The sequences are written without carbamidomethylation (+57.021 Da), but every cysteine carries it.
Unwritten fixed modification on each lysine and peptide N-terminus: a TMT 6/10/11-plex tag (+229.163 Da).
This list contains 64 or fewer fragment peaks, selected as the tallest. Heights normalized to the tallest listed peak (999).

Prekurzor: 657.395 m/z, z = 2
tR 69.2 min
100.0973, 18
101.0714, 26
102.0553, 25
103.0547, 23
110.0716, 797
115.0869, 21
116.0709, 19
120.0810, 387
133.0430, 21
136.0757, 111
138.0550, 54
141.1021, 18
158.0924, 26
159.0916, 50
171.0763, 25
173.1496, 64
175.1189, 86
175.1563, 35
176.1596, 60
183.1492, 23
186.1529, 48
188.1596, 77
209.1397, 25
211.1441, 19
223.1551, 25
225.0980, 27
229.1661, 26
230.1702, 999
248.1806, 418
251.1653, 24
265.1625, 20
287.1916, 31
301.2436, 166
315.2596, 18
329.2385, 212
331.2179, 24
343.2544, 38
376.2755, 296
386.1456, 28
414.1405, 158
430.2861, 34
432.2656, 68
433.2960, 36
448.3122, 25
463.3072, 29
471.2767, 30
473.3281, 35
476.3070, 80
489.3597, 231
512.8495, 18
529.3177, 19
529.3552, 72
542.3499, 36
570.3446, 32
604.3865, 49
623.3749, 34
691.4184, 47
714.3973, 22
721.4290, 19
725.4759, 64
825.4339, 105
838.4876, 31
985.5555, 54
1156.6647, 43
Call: VFFSDLK
Reliability: high, 99%
Runners-up: n/a
Mods: only the fixed ones; Intensity explained: 47%; From protein: Thrombospondin-1 (THBS1, P07996); Neutral mass: 1312.775 Da; Termini: one end was not made by the enzyme; Order not fixed by the main ion series: none
Peak annotations:
100.0973, 18 (unassigned)
101.0714, 26 (unassigned)
102.0553, 25 (unassigned)
103.0547, 23 (unassigned)
110.0716, 797 (unassigned)
115.0869, 21 (unassigned)
116.0709, 19 (unassigned)
120.0810, 387 (imm F)
133.0430, 21 (unassigned)
136.0757, 111 (unassigned)
138.0550, 54 (unassigned)
141.1021, 18 (unassigned)
158.0924, 26 (unassigned)
159.0916, 50 (unassigned)
171.0763, 25 (unassigned)
173.1496, 64 (unassigned)
175.1189, 86 (unassigned)
175.1563, 35 (unassigned)
176.1596, 60 (unassigned)
183.1492, 23 (unassigned)
186.1529, 48 (unassigned)
188.1596, 77 (unassigned)
209.1397, 25 (unassigned)
211.1441, 19 (unassigned)
223.1551, 25 (unassigned)
225.0980, 27 (unassigned)
229.1661, 26 (unassigned)
230.1702, 999 (cleaved tag)
248.1806, 418 (unassigned)
251.1653, 24 (unassigned)
265.1625, 20 (unassigned)
287.1916, 31 (unassigned)
301.2436, 166 (a_1)
315.2596, 18 (unassigned)
329.2385, 212 (b_1)
331.2179, 24 (unassigned)
343.2544, 38 (unassigned)
376.2755, 296 (y_1)
386.1456, 28 (unassigned)
414.1405, 158 (unassigned)
430.2861, 34 (unassigned)
432.2656, 68 (unassigned)
433.2960, 36 (unassigned)
448.3122, 25 (a_2)
463.3072, 29 (unassigned)
471.2767, 30 (unassigned)
473.3281, 35 (unassigned)
476.3070, 80 (b_2)
489.3597, 231 (y_2)
512.8495, 18 (unassigned)
529.3177, 19 (unassigned)
529.3552, 72 (unassigned)
542.3499, 36 (unassigned)
570.3446, 32 (unassigned)
604.3865, 49 (y_3)
623.3749, 34 (b_3)
691.4184, 47 (y_4)
714.3973, 22 (unassigned)
721.4290, 19 (unassigned)
725.4759, 64 (unassigned)
825.4339, 105 (b_5)
838.4876, 31 (y_5)
985.5555, 54 (y_6)
1156.6647, 43 (unassigned)

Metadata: This sample is of Homo sapiens origin. Cleaved with trypsin. Instrument = Q Exactive; fragmentation = HCD.